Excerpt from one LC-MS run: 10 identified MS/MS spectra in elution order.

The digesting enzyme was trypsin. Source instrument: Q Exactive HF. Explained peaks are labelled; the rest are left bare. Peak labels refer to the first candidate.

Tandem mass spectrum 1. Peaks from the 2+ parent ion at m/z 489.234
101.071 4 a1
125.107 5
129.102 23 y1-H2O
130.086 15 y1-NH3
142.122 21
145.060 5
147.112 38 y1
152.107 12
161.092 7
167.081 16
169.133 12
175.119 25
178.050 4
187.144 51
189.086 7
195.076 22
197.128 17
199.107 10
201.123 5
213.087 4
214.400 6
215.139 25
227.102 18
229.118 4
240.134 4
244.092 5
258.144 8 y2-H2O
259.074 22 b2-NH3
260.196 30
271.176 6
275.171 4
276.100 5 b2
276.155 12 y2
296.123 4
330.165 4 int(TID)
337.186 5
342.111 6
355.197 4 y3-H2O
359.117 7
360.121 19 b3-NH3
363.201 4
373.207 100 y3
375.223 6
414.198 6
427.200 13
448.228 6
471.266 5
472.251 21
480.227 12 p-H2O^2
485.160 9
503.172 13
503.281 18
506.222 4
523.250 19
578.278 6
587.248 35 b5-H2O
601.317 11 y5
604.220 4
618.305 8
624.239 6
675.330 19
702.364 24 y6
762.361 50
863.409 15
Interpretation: QM(ox)TIDPEK
Estimated probability: 99%
Cleavages seen: 5 of 7; Order not shown by the fragments: Q1-M2, I4-D5

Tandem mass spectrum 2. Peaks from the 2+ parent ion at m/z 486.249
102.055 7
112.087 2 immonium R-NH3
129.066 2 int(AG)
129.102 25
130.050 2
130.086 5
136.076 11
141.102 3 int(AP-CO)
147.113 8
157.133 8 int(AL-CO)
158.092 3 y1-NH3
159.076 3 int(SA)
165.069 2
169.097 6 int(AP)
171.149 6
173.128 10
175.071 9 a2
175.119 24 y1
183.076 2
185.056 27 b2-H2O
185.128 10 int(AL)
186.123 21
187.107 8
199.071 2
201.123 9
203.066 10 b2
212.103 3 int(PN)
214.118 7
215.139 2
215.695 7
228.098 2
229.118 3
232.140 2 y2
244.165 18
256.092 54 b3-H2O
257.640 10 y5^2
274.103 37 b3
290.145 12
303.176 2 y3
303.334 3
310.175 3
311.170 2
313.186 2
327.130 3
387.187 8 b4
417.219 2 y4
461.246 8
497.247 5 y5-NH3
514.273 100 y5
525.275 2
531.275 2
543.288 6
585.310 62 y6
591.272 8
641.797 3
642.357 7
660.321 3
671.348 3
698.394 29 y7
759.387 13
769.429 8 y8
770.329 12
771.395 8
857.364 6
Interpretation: DSALAPNAGR
Estimated probability: 99%
Cleavages seen: 8 of 9; Order not shown by the fragments: D1-S2

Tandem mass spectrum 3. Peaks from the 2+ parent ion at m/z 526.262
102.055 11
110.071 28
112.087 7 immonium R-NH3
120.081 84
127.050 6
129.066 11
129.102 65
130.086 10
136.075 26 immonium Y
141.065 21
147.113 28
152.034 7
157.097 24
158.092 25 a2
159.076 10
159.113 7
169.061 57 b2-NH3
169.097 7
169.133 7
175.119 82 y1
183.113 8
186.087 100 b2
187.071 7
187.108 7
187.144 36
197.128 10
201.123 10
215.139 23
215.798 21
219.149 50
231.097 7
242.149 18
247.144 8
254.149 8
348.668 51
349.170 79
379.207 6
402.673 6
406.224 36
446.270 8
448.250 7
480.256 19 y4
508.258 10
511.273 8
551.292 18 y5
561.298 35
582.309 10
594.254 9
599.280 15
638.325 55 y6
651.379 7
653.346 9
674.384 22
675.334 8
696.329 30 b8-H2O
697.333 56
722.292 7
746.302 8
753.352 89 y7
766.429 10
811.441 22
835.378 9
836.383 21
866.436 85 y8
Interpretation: GQIDSAAAYR
Estimated probability: 99%
Cleavages seen: 6 of 9; Order not shown by the fragments: G1-Q2, A7-Y9

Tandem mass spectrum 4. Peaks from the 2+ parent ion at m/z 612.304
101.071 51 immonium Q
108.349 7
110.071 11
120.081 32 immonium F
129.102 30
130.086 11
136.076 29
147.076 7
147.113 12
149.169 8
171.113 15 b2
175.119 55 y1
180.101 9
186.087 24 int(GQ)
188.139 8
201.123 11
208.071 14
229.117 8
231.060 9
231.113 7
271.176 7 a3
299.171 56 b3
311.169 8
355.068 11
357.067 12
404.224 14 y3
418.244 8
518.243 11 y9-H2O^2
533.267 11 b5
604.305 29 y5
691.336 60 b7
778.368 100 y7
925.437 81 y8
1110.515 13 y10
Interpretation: LGQFSSAETQR
Estimated probability: 99%
Cleavages seen: 9 of 10; Order not shown by the fragments: T9-Q10

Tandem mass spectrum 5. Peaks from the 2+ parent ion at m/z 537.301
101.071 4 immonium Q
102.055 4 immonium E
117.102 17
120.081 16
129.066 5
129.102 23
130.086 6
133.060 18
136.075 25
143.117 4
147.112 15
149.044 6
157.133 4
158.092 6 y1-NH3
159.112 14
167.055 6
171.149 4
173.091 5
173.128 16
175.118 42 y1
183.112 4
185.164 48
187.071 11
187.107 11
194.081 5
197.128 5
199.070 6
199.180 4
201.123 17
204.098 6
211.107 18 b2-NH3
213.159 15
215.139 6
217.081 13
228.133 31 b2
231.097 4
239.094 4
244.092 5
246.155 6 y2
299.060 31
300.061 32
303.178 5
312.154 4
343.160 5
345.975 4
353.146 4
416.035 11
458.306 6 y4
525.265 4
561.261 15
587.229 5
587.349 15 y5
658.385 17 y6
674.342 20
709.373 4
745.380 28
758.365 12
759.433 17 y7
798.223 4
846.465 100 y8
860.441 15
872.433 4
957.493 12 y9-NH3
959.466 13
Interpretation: VQSTAELVAR
Estimated probability: 99%
Cleavages seen: 7 of 9; Order not shown by the fragments: V1-Q2, L7-V8

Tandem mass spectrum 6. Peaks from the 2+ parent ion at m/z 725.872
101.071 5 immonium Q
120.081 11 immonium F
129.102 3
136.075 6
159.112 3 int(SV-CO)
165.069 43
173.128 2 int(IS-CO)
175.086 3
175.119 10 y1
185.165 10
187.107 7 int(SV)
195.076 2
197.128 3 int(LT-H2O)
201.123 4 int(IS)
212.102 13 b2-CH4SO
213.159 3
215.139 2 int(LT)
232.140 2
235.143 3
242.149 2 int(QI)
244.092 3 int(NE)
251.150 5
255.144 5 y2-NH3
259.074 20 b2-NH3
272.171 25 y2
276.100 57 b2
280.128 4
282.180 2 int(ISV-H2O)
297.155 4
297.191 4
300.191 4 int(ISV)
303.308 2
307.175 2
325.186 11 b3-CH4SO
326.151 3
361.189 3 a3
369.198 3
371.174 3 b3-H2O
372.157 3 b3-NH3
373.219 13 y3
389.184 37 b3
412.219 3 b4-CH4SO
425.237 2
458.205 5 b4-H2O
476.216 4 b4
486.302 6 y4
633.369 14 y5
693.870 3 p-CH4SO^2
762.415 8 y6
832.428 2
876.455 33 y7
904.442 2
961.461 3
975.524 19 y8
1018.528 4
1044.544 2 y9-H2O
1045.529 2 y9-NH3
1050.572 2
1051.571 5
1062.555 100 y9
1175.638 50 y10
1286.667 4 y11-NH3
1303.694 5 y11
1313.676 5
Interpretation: M(ox)QISVNEFLTPR
Estimated probability: 99%
Cleavages seen: 11 of 11; Order not shown by the fragments: none

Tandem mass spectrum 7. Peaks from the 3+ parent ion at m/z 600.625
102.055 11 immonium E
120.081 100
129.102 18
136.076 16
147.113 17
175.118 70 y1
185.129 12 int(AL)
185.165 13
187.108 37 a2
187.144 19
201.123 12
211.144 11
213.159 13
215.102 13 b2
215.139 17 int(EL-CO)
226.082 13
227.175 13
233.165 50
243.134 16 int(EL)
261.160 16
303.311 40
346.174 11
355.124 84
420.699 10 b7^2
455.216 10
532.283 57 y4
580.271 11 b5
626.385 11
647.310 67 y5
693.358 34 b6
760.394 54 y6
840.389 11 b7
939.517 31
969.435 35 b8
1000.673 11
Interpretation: DVVHELM(ox)EALDTQQR
Estimated probability: 99%
Cleavages seen: 9 of 14; Order not shown by the fragments: D1-V2, V3-E5, T12-Q14

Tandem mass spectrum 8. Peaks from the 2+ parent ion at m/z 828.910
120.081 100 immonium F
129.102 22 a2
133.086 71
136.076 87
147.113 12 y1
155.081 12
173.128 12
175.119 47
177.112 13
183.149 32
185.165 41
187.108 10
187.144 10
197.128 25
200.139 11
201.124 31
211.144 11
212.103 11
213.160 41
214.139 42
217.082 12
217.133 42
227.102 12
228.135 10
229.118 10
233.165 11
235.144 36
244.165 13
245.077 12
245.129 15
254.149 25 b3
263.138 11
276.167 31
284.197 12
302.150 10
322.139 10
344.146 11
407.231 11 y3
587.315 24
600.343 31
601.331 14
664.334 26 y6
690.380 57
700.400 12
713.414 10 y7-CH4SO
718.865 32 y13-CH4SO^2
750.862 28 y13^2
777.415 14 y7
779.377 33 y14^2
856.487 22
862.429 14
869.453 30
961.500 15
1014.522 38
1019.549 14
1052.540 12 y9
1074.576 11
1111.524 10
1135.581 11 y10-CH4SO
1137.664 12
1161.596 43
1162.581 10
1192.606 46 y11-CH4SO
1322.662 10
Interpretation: VGPFGM(ox)FQIAADM(ox)LK
Estimated probability: 99%
Cleavages seen: 8 of 14; Order not shown by the fragments: F4-M6, F7-Q8, A10-D12, M13-L14
Further peaks fit a co-eluting peptide: YVSAYLVGDPLEFGK [z=2] - 263.14 b2 | 690.38 y6 | 862.43 y8 | 961.50 y9 | 1074.58 y10

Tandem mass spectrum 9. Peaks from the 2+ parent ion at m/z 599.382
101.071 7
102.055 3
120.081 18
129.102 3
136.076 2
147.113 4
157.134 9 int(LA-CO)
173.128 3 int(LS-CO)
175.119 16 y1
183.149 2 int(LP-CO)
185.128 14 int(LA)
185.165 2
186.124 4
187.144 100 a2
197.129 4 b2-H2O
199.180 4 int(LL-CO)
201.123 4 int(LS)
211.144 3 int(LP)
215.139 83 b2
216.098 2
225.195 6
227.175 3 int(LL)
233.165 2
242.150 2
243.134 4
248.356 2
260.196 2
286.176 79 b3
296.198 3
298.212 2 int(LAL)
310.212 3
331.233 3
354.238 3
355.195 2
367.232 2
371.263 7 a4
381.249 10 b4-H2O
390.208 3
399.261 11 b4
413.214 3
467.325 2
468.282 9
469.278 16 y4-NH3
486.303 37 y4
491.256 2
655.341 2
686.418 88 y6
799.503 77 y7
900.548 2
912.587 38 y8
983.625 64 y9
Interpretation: TLALLSLPLTR
Estimated probability: 99%
Cleavages seen: 6 of 10; Order not shown by the fragments: T1-L2, S6-L7, P8-T10

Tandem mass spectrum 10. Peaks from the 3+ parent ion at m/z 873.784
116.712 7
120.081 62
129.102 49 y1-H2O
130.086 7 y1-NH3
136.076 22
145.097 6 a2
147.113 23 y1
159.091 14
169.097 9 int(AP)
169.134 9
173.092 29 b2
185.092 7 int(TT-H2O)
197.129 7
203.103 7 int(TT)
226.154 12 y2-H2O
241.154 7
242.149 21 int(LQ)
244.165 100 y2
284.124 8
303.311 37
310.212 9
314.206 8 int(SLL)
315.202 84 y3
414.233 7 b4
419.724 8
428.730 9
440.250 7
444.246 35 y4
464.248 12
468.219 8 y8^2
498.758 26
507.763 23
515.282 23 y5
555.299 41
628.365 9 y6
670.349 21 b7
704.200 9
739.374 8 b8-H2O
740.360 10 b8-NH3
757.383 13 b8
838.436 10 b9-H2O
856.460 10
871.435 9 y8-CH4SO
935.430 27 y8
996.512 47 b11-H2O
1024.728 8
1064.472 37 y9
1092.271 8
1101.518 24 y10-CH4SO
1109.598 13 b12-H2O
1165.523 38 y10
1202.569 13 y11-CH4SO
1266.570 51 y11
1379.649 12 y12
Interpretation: TALQNAASVASLLLTTEC(cam)M(ox)IAEAPK
Estimated probability: 99%
Cleavages seen: 15 of 24; Order not shown by the fragments: T1-A2, L3-Q4, N5-A7, V9-L13, C18-M19